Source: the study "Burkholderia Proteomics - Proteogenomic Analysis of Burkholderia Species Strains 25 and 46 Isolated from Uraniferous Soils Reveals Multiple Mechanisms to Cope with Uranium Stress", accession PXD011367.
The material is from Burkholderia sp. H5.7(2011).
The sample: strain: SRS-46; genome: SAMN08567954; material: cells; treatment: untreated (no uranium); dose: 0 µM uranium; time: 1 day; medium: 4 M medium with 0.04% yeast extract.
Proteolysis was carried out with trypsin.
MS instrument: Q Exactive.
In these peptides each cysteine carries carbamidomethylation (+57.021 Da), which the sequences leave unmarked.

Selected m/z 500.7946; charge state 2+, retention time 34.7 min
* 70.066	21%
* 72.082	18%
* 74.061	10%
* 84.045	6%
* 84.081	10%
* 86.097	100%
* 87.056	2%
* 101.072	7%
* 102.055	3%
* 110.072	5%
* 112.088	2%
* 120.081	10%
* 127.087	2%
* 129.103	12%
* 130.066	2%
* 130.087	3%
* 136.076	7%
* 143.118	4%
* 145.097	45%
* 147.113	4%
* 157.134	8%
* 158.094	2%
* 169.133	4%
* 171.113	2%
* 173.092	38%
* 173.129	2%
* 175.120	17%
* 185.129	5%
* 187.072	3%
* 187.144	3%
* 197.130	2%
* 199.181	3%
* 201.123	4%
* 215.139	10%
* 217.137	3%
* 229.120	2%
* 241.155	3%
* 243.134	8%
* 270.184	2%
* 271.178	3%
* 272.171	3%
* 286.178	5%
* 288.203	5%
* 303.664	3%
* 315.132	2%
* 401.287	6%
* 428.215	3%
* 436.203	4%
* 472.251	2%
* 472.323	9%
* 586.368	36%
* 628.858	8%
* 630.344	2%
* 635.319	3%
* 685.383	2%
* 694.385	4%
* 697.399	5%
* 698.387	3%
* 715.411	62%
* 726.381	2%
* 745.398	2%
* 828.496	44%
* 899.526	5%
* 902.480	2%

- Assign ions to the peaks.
  175.120 → y1 +R
288.203 → y2 +L
401.287 → y3 +L
472.323 → y4 +A
586.368 → y5 +N
715.411 → y6 +E
828.496 → y7 +I
899.526 → y8 +A
173.092 → b2 +TA
286.178 → b3 +I
158.094 → y1-NH3
271.178 → y2-NH3
697.399 → y6-H2O
698.387 → y6-NH3
74.061 → a1
145.097 → a2
157.134 → internal AI-CO
185.129 → internal AI
215.139 → internal IE-CO
243.134 → internal IE
315.132 → internal ENA
428.215 → internal AIEN
84.045 → E-H2O immonium
86.097 → L/I immonium
87.056 → N immonium
102.055 → E immonium
112.088 → R-NH3 immonium

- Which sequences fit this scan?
  #1 TAIENALLR - 99%

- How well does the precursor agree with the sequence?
  The calculated m/z equals 500.7929; accordingly, the error equals +3.3 ppm.

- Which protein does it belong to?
  AAA domain family protein (DM43_1387, A0AA88YZF0, Burkholderia cepacia), residues 428 to 436; number of other genes with the same peptide: 20.

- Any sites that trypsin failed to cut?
  No site was missed.